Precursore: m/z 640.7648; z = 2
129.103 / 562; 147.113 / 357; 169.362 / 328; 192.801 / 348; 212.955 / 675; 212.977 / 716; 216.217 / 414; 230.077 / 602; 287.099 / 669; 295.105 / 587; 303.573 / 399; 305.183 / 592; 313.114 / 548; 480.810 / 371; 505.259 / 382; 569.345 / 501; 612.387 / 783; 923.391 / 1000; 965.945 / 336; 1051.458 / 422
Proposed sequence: DNGASTDDSAAEK (confidence 0.90)
Elemental formula: C48H77N15O26
Precursor mass error: -1.1 ppm
Species: Bos taurus
Order not fixed by the main ion series: D1-N2, S5-D8, S9-E12
Fragment ions:
  147.113 y1
  505.259 y5
  923.391 y9
  1051.458 y11
  230.077 b2
  287.099 b3
  129.103 y1-H2O

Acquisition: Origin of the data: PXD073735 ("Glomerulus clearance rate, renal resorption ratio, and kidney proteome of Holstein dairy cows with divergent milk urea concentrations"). The biological material was derived from Bos taurus. Sample conditions: strain: German Holstein; material: kidney cortex and medulla; medium: total mixed ration, 15% crude protein. The digest was prepared with trypsin. Analysis was carried out on Q Exactive HF.